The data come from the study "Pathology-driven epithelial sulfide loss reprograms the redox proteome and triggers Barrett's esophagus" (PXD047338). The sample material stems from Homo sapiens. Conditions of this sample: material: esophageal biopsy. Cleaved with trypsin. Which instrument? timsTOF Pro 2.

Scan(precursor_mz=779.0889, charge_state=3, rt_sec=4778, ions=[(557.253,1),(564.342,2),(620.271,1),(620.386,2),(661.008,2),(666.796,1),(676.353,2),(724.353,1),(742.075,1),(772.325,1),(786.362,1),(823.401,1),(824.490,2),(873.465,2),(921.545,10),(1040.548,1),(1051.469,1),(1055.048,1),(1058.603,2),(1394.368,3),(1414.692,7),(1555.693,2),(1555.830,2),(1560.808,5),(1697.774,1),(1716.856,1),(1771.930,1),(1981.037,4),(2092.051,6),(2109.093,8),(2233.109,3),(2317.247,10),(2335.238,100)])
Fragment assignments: 564.342 -> y(4), 824.490 -> y(6), 921.545 -> y(7), 1058.603 -> y(8), 1981.037 -> y(16), 661.008 -> y(16)^3, 2109.093 -> y(17), 1055.048 -> y(17)^2, 620.386 -> b(5), 1414.692 -> b(12), 1771.930 -> b(15), 2092.051 -> y(17)-NH3, 2335.238 -> precursor
Proposed peptides:
1) ILQHKDELNADHPFIYIIR: strong, 90%
Chemical formula: C108H167N29O29
Theoretical neutral mass: 2334.2485 Da
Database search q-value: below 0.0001
From protein: Serpin B5 (SERPINB5, P36952)
Protein positions: 341-359
Protein's organism: Homo sapiens
Residues the ladder does not order: H4-K5, D6-D11, F14-I15, Y16-R19